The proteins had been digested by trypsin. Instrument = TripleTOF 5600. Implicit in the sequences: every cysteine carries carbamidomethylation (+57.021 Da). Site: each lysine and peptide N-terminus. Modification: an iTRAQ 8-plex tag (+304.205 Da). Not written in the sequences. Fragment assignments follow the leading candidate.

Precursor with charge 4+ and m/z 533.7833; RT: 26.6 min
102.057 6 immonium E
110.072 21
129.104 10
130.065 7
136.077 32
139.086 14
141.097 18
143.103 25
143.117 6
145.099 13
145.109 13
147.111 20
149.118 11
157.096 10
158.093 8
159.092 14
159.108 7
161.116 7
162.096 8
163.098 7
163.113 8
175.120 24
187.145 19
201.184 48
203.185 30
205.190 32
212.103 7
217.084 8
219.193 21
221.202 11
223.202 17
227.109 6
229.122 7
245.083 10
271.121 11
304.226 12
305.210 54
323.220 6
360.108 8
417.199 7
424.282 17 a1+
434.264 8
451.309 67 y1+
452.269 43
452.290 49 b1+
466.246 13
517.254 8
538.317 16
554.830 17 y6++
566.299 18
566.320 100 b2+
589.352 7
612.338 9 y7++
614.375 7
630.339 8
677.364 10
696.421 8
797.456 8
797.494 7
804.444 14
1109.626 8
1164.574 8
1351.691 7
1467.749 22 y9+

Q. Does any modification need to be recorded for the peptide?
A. Nope.

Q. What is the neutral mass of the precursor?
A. Subtract 1.00728 from the m/z and multiply the result by 4: 2131.104 Da.

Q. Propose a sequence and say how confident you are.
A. FNVDEDMREQIK - 99%

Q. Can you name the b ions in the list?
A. b1 and b2.

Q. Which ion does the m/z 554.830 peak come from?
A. m/z 554.830, ion y6++, the last 6 residues (MREQIK), charge 2+.

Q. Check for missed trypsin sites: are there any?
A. No cut occurred after R8, so the count is 1.